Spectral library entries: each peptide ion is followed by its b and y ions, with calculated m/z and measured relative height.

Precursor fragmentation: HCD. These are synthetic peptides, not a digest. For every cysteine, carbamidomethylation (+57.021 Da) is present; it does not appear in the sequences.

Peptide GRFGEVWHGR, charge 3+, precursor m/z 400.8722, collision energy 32
```
840.411  1 y7,
832.410  5 b7,
654.347  4 y5,
646.331  29 b6,
555.279  39 y4,
547.262  100 b5,
420.709  2 y7++,
418.220  11 b4,
369.199  82 y3,
361.198  2 b3,
327.677  2 y5++,
278.143  8 y4++,
274.135  2 b5++,
232.140  40 y2,
214.130  6 b2,
185.103  25 y3++,
175.119  22 y1
```

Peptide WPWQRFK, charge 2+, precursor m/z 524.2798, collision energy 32
```
901.447  3 b6,
861.473  60 y6,
764.420  49 y5,
578.341  35 y4,
470.219  2 b3,
451.227  2 b6++,
431.240  100 y6++,
382.714  10 y5++,
294.181  3 y2,
284.139  12 b2,
147.113  3 y1
```

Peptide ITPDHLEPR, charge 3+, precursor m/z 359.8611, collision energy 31
```
863.437  2 y7,
766.384  25 y6,
651.357  34 y5,
514.298  44 y4,
482.746  14 y8++,
432.222  39 y7++,
401.214  22 y3,
383.696  21 y6++,
326.182  57 y5++,
272.172  100 y2,
215.139  17 b2,
175.119  37 y1
```

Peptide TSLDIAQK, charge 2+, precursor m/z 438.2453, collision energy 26
```
774.436  34 y7,
687.404  100 y6,
601.319  2 b6,
574.320  67 y5,
530.282  1 b5,
459.293  24 y4,
417.198  10 b4,
387.721  4 y7++,
346.208  22 y3,
344.205  12 y6++,
302.171  2 b3,
275.171  8 y2,
189.087  50 b2,
147.113  10 y1
```

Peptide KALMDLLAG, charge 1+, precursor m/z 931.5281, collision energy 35
```
856.496  28 b8,
785.459  55 b7,
672.375  93 b6,
559.291  100 b5,
444.264  55 b4,
313.223  58 b3,
260.160  3 y3,
200.139  17 b2,
147.076  1 y2
```

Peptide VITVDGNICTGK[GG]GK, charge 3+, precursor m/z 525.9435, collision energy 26
```
1163.547  23 y10,
1048.520  8 y9,
991.499  3 y8,
877.456  9 y7,
812.451  5 b8,
764.372  53 y6,
738.877  11 y13++,
699.367  11 b7,
682.335  100 y12++,
631.812  14 y11++,
604.341  41 y5,
582.277  31 y10++,
524.764  5 y9++,
503.294  20 y4,
496.253  2 y8++,
446.272  4 y3,
439.232  5 y7++,
413.276  1 b4,
382.690  7 y6++,
314.207  6 b3,
302.674  3 y5++,
213.160  34 b2,
204.134  9 y2,
147.113  2 y1
```

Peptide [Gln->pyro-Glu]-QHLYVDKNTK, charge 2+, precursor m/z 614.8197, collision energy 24
```
1082.526  22 b9,
980.541  34 y8,
867.457  91 y7,
739.341  39 b6,
704.394  75 y6,
624.314  31 b5,
605.325  91 y5,
541.767  11 b9++,
525.246  67 b4,
490.774  15 y8++,
490.298  56 y4,
362.182  95 b3,
249.098  100 b2,
248.160  9 y2,
147.113  22 y1
```